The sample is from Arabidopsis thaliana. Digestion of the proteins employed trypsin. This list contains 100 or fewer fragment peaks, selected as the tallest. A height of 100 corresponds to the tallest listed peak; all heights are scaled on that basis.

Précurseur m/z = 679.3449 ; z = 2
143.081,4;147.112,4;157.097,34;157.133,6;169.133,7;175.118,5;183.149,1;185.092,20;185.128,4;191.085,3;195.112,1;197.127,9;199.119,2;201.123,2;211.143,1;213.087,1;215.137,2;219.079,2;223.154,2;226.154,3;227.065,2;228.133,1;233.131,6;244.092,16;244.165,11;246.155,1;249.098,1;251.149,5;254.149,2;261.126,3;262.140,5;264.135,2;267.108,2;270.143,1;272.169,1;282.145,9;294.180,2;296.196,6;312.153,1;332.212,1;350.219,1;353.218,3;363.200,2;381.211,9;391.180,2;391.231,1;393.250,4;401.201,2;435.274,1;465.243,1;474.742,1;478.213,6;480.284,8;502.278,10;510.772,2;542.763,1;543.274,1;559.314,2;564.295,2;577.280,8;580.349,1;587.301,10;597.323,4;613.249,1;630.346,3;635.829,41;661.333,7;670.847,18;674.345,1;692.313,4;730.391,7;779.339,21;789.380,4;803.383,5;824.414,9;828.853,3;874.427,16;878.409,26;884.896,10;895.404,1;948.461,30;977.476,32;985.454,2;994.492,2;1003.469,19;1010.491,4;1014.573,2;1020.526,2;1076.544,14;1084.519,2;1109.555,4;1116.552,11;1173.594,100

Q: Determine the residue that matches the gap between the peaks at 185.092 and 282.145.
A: Difference 97.053, in line with proline (P) (residue mass 97.053).

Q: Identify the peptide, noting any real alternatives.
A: SPPVVVSDVSEDK
Confidence: 0.99

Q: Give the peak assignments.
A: 147.112 -> y1, 157.097 -> a2, 169.133 -> PV-CO internal, 185.092 -> b2, 195.112 -> PP internal, 197.127 -> PV internal, 254.149 -> a3, 262.140 -> y2, 264.135 -> b3-H2O, 282.145 -> b3, 294.180 -> PPV internal, 296.196 -> PVV internal, 353.218 -> a4, 363.200 -> b4-H2O, 381.211 -> b4, 391.180 -> y3, 393.250 -> PPVV internal, 401.201 -> VVSD internal, 478.213 -> y4, 480.284 -> b5, 577.280 -> y5, 587.301 -> y11++, 597.323 -> PVVVSD internal, 635.829 -> y12++, 692.313 -> y6, 779.339 -> y7, 878.409 -> y8, 977.476 -> y9, 1076.544 -> y10, 1173.594 -> y11
Probable second peptide in the scan: DQIEAEDAEIAR/2 at m/z 680.32, with 175.118 -> y1, 244.092 -> b2, 246.155 -> y2, 674.345 -> y6, 803.383 -> y7, 874.427 -> y8, 1003.469 -> y9, 1116.552 -> y10